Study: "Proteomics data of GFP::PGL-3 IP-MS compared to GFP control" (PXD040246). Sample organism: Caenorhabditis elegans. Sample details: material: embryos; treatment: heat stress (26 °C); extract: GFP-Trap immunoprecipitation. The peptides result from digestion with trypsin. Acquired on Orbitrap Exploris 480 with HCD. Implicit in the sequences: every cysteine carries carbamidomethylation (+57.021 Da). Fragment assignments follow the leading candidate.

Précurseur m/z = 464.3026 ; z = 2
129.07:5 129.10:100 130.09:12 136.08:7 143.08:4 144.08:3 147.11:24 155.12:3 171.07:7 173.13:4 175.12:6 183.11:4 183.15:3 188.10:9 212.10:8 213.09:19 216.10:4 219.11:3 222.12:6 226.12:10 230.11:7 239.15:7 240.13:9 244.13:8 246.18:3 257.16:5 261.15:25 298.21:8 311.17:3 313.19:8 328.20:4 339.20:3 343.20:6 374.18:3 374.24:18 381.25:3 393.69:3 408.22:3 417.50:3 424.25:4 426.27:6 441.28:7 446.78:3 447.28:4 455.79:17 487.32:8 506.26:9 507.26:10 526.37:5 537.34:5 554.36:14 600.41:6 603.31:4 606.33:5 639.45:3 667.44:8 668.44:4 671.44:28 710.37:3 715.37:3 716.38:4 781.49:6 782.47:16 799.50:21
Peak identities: y1 = 147.11, y2 = 261.15, y3 = 374.24, y4 = 487.32, y5 = 600.41, y6 = 671.44, y7 = 799.50, b2 = 257.16, b3 = 328.20, b4 = 441.28, b5 = 554.36, b6 = 667.44, b7 = 781.49, y1-H2O = 129.10, y1-NH3 = 130.09, y2-NH3 = 244.13, y7-NH3 = 782.47, b2-H2O = 239.15, b2-NH3 = 240.13, b3-NH3 = 311.17, b4-NH3 = 424.25, b5-NH3 = 537.34, a5 = 526.37, a6 = 639.45, precursor-NH3++ = 455.79, internal ALI = 298.21, internal QAL = 313.19, internal QALI = 426.27
Best hit: KQALILNK, 99%
PTMs: none
Chemical formula: C42H78N12O11
Calculated monoisotopic mass: 926.5913 Da
Precursor mass error: -0.7 ppm
Explained intensity: 67%
Cleavages seen: 7 of 7
Taxon: Caenorhabditis elegans
Order not shown by the fragments: none